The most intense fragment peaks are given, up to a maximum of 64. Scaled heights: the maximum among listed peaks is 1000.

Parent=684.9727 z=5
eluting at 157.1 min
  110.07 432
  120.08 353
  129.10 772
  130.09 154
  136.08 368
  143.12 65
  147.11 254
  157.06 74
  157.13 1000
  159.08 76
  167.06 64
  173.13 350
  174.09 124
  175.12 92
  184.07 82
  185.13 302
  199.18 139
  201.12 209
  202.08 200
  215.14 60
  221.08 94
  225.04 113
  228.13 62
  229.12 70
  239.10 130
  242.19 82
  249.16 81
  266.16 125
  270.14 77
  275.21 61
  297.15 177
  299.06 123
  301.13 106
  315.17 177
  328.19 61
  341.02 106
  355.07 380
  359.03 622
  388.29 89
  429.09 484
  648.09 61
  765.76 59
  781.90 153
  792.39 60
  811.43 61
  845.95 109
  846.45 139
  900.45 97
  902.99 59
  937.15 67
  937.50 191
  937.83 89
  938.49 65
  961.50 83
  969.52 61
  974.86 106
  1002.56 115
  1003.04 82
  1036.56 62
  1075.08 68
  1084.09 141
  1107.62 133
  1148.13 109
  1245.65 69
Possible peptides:
1. ALNSIIDVYHKYSLIKGNFHAVYRDDLKK (very strong, 99%)
Elemental formula: C158H246N42O43; Calculated monoisotopic mass: 3419.8354 Da; Error: -2.4 ppm; Matched intensity: 65%; Bond coverage: 12 of 28; Species: Homo sapiens; Neutral mass: 3419.827 Da
Interpreted peaks: 110.07 [imm. H], 120.08 [imm. F], 129.10 [y1-H2O], 130.09 [y1-NH3], 136.08 [imm. Y], 147.11 [y1], 157.13 [a2], 173.13 [internal SI-CO], 174.09 [internal NS-CO], 184.07 [internal NS-H2O], 185.13 [b2], 201.12 [internal SI], 202.08 [internal NS], 228.13 [internal LN], 229.12 [internal ID], 242.19 [internal IK], 266.16 [internal HK], 275.21 [y2], 297.15 [internal LNS-H2O], 301.13 [internal YH], 315.17 [internal LNS], 328.19 [internal IDV], 388.29 [y3], 765.76 [y19³⁺], 781.90 [y13²⁺], 845.95 [y14²⁺], 846.45 [y14²⁺+i], 937.50 [y7], 974.86 [y24³⁺], 1002.56 [y17²⁺], 1075.08 [y18-H2O²⁺], 1084.09 [y18²⁺], 1107.62 [y9], 1148.13 [y19²⁺]

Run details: The sample was taken from Homo sapiens. The sample: material: peripheral blood mononuclear cells; treatment: inflammatory stimulation; extract: cytoplasmic protein fraction; method: Q Exactive, shotgun LC-MS/MS. Protease used: trypsin. Acquired with HCD fragmentation.